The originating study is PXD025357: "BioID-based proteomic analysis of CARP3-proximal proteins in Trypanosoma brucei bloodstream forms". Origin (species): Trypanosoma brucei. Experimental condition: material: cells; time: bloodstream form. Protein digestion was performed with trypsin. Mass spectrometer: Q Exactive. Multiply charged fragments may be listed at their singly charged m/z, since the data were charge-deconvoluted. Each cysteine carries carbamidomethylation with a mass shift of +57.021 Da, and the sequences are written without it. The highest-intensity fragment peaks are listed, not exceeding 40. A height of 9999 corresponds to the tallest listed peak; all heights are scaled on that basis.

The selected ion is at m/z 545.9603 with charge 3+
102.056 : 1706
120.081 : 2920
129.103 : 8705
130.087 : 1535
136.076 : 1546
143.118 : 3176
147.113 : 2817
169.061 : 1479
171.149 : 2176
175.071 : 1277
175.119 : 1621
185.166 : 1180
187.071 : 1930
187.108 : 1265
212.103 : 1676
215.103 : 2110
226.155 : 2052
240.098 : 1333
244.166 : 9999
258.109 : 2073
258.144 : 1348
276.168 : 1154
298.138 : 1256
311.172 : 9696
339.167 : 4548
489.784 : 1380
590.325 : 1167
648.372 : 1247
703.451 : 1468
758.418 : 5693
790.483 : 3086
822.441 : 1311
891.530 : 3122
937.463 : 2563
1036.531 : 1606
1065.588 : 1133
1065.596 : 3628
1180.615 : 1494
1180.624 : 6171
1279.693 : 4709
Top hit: EGAVVDSSTSAFKIPK
Certainty: 0.99
Could also be: none
Modified residues: none
Chemical formula: C72H118N18O25
Share of listed intensity explained: 63%
Cleavages seen: 11 of 15
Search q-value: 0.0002
Neutral mass: 1634.859 Da
Residues whose order the peaks leave open: E1-G2, A11-I14
Ions assigned: 244.166 y2, 129.103 y1-H2O, 1180.624 y11, 1279.693 y12, 339.167 b4-H2O, 1065.596 y10, 891.530 y8, 790.483 y7, 120.081 Imm-F, 147.113 y1, 215.103 int(VD), 258.109 b3, 226.155 y2-H2O, 187.071 b2, 102.056 a1, 130.087 y1-NH3, 169.061 b2-H2O, 703.451 y6, 489.784 y9^2, 240.098 b3-H2O, 175.071 int(SS), 187.108 int(VD-CO)